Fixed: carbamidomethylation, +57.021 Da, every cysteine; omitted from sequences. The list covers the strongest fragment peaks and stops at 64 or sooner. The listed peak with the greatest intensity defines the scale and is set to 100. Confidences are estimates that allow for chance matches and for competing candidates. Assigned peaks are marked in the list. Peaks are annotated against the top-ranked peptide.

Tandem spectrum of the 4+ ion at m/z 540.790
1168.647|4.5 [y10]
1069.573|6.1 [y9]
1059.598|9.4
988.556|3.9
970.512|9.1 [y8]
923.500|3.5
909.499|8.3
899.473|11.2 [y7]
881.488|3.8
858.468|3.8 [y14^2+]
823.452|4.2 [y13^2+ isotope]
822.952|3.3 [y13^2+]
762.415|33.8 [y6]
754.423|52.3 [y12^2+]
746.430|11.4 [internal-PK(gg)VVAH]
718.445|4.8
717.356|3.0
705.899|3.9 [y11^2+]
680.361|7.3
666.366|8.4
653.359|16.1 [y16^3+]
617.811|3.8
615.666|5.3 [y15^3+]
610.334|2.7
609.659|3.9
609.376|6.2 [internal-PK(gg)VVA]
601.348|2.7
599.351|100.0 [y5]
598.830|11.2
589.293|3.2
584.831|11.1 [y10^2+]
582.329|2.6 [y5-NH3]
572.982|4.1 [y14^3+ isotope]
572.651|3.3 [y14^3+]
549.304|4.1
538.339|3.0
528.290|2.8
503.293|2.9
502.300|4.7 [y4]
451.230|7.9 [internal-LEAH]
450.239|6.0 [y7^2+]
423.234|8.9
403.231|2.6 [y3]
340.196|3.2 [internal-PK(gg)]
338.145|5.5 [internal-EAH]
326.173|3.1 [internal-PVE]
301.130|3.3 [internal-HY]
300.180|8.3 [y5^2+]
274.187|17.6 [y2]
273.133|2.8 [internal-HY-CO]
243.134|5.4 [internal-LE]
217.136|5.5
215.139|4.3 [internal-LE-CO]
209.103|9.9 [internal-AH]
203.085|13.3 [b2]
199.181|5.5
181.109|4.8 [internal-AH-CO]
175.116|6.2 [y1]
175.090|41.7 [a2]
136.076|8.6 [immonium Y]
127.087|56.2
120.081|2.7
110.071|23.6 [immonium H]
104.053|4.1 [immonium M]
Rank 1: AMLEAHPK(gg)VVAHYPVEVR
Confidence: almost certain
Explained intensity: 74%
Organism: Mus musculus
Measured neutral mass: 2159.131 Da

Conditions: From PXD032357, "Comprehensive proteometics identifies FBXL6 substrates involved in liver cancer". Species: Mus musculus. The sample: material: liver tissue; health: normal tissue. The proteins underwent trypsin digestion. MS2 spectra: HCD, acquired on Orbitrap Fusion.